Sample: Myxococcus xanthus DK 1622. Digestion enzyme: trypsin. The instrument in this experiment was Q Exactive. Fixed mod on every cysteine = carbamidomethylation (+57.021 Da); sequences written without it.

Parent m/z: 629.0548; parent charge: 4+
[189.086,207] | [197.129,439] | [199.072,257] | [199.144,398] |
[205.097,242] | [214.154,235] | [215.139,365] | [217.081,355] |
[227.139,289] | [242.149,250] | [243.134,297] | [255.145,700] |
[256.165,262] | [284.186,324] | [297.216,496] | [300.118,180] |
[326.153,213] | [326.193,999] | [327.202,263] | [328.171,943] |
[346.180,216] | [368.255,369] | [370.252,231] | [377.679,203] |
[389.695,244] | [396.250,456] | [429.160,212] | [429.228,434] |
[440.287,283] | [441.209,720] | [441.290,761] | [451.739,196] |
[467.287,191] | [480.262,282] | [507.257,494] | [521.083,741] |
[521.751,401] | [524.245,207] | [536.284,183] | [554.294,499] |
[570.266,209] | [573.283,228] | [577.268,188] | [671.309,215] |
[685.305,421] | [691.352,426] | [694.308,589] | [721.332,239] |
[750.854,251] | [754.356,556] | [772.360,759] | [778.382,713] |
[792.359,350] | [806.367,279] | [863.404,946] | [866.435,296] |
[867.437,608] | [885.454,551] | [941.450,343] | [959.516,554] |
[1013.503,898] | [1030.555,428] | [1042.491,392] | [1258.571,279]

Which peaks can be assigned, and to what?
1013.503 b(9) | 772.360 b(7) | 441.209 y(4) | 778.382 y(7) | 255.145 y(2) | 867.437 b(8)-H2O | 694.308 y(12)++ | 754.356 b(7)-H2O | 885.454 b(8) | 554.294 y(5) | 507.257 b(9)++ | 197.129 internal TI-H2O | 691.352 y(6) | 685.305 y(12)-H2O++ | 521.751 y(9)++ | 1042.491 y(9) | 215.139 internal TI | 217.081 internal ES | 941.450 y(8) | 243.134 internal IE | 806.367 y(14)-NH3++ | 1258.571 y(11) | 199.072 internal ES-H2O | 750.854 y(13)++ | 242.149 internal IQ | 389.695 y(7)++ | 205.097 b(2) | 214.154 internal IQ-CO | 346.180 y(6)++ | 671.309 b(6) | 570.266 b(5) | 189.086 internal ES-CO | 377.679 b(7)-H2O++ | 577.268 y(10)-H2O++ | 536.284 y(5)-H2O

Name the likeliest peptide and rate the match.
FGIDHTTIQIESETYSHLGEVH (99%)

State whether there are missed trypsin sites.
None present.

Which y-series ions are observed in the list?
y2, y4, y5, y6, y7, y8, y9, y11, y12 and y13.

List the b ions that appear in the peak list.
b2, b5, b6, b7, b8 and b9.